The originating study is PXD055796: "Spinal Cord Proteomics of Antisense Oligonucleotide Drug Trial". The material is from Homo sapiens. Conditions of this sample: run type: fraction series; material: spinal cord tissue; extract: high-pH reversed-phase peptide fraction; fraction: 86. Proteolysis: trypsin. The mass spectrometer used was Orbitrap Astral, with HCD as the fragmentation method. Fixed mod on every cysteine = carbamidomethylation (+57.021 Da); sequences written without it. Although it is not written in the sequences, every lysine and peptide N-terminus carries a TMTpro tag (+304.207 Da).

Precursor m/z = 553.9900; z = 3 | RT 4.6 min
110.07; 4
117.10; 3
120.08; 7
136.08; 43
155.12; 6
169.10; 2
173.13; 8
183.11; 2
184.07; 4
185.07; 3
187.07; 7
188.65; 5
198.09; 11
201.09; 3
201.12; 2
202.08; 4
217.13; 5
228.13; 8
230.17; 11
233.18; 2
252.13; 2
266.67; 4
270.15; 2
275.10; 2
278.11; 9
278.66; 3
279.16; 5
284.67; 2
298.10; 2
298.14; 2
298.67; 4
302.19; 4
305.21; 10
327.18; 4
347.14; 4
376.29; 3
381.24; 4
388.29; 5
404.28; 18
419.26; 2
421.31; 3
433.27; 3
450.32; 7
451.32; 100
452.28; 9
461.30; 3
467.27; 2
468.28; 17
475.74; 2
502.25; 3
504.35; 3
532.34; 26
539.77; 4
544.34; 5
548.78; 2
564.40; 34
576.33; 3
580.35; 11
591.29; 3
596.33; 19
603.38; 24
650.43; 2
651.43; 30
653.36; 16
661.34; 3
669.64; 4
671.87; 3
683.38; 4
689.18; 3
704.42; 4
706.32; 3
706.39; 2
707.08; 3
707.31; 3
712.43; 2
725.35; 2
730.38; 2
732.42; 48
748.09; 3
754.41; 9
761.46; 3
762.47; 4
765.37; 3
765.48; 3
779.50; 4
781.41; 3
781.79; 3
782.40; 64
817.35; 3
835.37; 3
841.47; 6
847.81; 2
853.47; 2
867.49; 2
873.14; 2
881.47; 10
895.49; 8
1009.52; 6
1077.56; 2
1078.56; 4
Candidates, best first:
* VQAEYNSIK	confident, 99%
Modifications: only the fixed ones
Monoisotopic mass: 1658.9489 Da
Precursor error: -0.4 ppm
Explained intensity: 49%
Cleavages seen: 8 of 8
From protein: Fibronectin type-III domain-containing protein 3A (FNDC3A, Q9Y2H6)
Location: 347-355
Residues whose order the peaks leave open: none
Explained peaks:
- 451.32: y1
- 732.42: b4
- 136.08: imm(Y)
- 564.40: y2
- 651.43: y3
- 532.34: b2
- 603.38: b3
- 404.28: b1
- 305.21: tag ion
- 278.11: int(YN)
- 173.13: int(SI-28)
- 895.49: b5
- 1009.52: b6
- 184.07: int(NS-18)
- 704.42: a4
- 202.08: int(NS)
- 765.48: y4
- 376.29: a1
- 201.09: int(AE)
- 504.35: a2
- 183.11: int(SI-18)
- 867.49: a5
- 201.12: int(SI)
Probable co-eluting peptide: YQGEVQSLK, 3+, precursor 553.99. Ions: b2 596.33, b3 653.36, y4 779.50, b4 782.40, b5 881.47